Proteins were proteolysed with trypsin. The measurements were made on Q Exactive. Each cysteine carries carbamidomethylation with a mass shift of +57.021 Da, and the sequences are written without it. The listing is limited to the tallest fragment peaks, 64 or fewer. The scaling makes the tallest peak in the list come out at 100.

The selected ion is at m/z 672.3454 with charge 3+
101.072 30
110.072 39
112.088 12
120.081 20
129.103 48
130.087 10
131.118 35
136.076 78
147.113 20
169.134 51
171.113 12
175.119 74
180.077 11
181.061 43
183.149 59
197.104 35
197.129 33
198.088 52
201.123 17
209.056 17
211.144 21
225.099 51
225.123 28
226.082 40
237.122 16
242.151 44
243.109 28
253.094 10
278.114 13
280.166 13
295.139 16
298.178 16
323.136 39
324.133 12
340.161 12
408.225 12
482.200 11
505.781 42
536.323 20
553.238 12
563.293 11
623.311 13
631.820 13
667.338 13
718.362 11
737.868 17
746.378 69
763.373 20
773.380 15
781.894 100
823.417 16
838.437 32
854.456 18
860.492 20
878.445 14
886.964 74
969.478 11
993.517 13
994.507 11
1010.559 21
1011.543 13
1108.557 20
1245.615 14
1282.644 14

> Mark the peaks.
781.89 (y14++), 175.12 (y1+), 886.96 (y16++), 746.38 (y13++), 183.15 (internal PL-CO), 225.10 (b2-H2O+), 242.15 (internal LAG), 505.78 (y8++), 226.08 (b2-NH3+), 110.07 (imm. H), 323.14 (b3-NH3+), 838.44 (y15++), 101.07 (a1+), 243.11 (b2+), 211.14 (internal PL), 1010.56 (y8+), 1108.56 (y9-NH3+), 120.08 (imm. F), 737.87 (y13-NH3++), 823.42 (y6-NH3+), 773.38 (y14-NH3++), 1245.62 (y10-NH3+), 878.45 (y16-NH3++), 623.31 (y10-NH3++), 631.82 (y10++), 667.34 (y11++), 340.16 (b3+), 112.09 (imm. R-NH3), 171.11 (internal AV), 324.13 (internal AHD), 563.29 (y9++), 253.09 (internal HD)

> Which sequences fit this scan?
- QNPLAGTAHDAVFNTFRR (high)

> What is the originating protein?
Cytochrome b-c1 complex subunit 8 (qcr8, P48503), residues 47 to 64.

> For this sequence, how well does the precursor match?
Calculated m/z 672.3450 implies an error of +0.5 ppm.

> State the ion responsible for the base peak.
Ion y14++ is the peak at m/z 781.894: the last 14 residues (AGTAHDAVFNTFRR), charge 2+.

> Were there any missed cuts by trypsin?
1 missed: after R17.